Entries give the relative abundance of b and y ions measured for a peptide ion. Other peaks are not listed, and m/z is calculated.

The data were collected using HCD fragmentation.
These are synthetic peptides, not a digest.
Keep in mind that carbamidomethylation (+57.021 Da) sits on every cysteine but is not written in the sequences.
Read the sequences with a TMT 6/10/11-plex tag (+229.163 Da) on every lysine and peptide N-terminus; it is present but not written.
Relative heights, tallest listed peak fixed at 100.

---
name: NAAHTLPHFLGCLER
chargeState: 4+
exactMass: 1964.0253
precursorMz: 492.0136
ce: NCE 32
mz_values: [175.12, 289.14, 304.16, 312.18, 344.21, 357.87, 362.70, 374.19, 406.89, 415.25, 417.25, 419.24, 444.59, 447.73, 448.24, 463.59, 467.77, 486.29, 493.92, 516.26, 536.30, 564.78, 577.28, 609.83, 621.33, 623.35, 634.30, 671.85, 694.89, 724.39, 740.38, 747.38, 774.90, 837.48, 894.45, 1031.51, 1128.56]
intensity_values: [13, 2, 3, 13, 5, 36, 21, 2, 12, 21, 7, 29, 2, 2, 1, 3, 24, 33, 3, 9, 67, 19, 11, 4, 2, 4, 100, 5, 1, 6, 3, 58, 1, 21, 24, 2, 5]
ion: ["y1", "y4²⁺", "y2", "b4²⁺", "b1", "b8³⁺", "b5²⁺", "y6²⁺", "b9³⁺", "b2", "y3", "b6²⁺", "b10³⁺", "y7²⁺", "y11³⁺", "b11³⁺", "b7²⁺", "b3", "y12³⁺", "y8²⁺", "b8²⁺", "y9²⁺", "y4", "b9²⁺", "y10²⁺", "b4", "y5", "y11²⁺", "b11²⁺", "b5", "y12²⁺", "y6", "b12²⁺", "b6", "y7", "y8", "y9"]

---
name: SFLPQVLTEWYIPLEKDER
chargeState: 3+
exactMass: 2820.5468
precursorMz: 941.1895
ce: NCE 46
mz_values: [175.12, 304.16, 317.20, 419.19, 464.27, 558.32, 577.35, 674.41, 776.45, 802.47, 901.53, 1014.62, 1115.63, 1228.71]
intensity_values: [16, 27, 39, 2, 67, 1, 100, 3, 3, 42, 10, 2, 10, 2]
ion: ["y1", "y2", "b1", "y3", "b2", "y7²⁺", "b3", "b4", "y4", "b5", "b6", "b7", "y7", "y8"]

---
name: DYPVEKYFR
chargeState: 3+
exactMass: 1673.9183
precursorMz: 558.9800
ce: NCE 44
mz_values: [175.12, 322.19, 345.20, 421.76, 485.25, 486.28, 508.26, 535.81, 584.34, 595.84, 605.31, 665.87, 677.38, 704.38, 750.91, 833.42, 842.51, 971.55, 1070.62, 1167.67]
intensity_values: [67, 9, 100, 9, 7, 2, 70, 2, 15, 14, 8, 11, 4, 10, 3, 8, 2, 2, 2, 4]
ion: ["y1", "y2", "b1", "y4²⁺", "y3", "y5²⁺", "b2", "y6²⁺", "y7²⁺", "b6²⁺", "b3", "y8²⁺", "b7²⁺", "b4", "b8²⁺", "b5", "y4", "y5", "y6", "y7"]

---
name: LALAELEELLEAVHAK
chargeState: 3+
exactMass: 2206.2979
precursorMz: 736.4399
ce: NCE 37
mz_values: [292.69, 342.22, 343.25, 376.28, 377.74, 414.29, 442.26, 447.31, 498.81, 527.38, 555.35, 584.37, 598.41, 619.87, 683.44, 727.46, 740.93, 754.48, 840.54, 881.00, 883.52, 933.03, 969.58, 996.60, 1098.62, 1109.69, 1211.71, 1238.73, 1324.79, 1367.77, 1453.84, 1480.86, 1524.87, 1623.94]
intensity_values: [60, 9, 9, 45, 9, 12, 7, 89, 7, 16, 3, 100, 21, 2, 33, 79, 2, 32, 42, 2, 30, 1, 32, 17, 76, 4, 30, 3, 8, 2, 7, 1, 6, 2]
ion: ["y3²⁺", "y4²⁺", "b1", "y1", "y5²⁺", "b2", "y6²⁺", "y2", "y7²⁺", "b3", "y8²⁺", "y3", "b4", "y9²⁺", "y4", "b5", "y11²⁺", "y5", "b6", "b14²⁺", "y6", "y15²⁺", "b7", "y7", "b8", "y8", "b9", "y9", "b10", "y10", "b11", "y11", "b12", "b13"]